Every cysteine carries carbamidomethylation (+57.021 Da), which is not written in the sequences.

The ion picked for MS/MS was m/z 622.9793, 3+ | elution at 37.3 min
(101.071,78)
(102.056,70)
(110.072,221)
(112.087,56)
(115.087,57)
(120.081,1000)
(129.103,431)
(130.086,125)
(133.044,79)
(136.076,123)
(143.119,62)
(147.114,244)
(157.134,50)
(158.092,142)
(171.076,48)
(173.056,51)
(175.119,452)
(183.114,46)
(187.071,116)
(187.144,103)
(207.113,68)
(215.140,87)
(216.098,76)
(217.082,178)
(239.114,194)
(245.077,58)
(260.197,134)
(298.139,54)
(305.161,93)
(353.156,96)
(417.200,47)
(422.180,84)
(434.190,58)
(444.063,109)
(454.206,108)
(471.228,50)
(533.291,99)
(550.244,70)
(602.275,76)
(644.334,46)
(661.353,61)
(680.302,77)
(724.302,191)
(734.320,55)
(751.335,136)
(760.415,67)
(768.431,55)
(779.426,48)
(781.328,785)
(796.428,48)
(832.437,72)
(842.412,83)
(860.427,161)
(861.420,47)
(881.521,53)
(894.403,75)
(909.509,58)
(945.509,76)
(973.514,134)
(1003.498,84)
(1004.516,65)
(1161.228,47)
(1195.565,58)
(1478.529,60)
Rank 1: THNTPEAIGDAVQSGEIK
Reliability: near certain, 99%
Modifications: none
Molecular formula: C78H127N23O30
Calculated mass: 1865.9119 Da
Matched intensity: 30%
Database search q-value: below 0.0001
From protein: Tetratricopeptide repeat protein (HMPREF9195_01500, A0AA87TEJ0)
Protein positions: 130-147
Residues the ladder does not order: T1-H2, P5-E6, G9-A11, S14-E16
What each peak is:
- Imm-Q, 101.071
- Imm-E, 102.056
- Imm-H, 110.072
- y1-H2O, 129.103
- y1-NH3, 130.086
- y1, 147.114
- b2, 239.114
- y2, 260.197
- internal-PEA, 298.139
- b3, 353.156
- b4, 454.206
- y5, 533.291
- y6-NH3, 644.334
- y6, 661.353
- b6, 680.302
- b7-NH3, 734.320
- b7, 751.335
- y7, 760.415
- y10, 1003.498

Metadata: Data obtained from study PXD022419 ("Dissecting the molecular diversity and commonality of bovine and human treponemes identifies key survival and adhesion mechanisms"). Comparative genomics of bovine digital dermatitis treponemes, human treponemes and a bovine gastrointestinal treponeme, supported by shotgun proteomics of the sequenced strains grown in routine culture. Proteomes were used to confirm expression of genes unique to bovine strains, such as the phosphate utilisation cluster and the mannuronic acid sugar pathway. Digestion: trypsin. Instrument for these spectra: Q Exactive.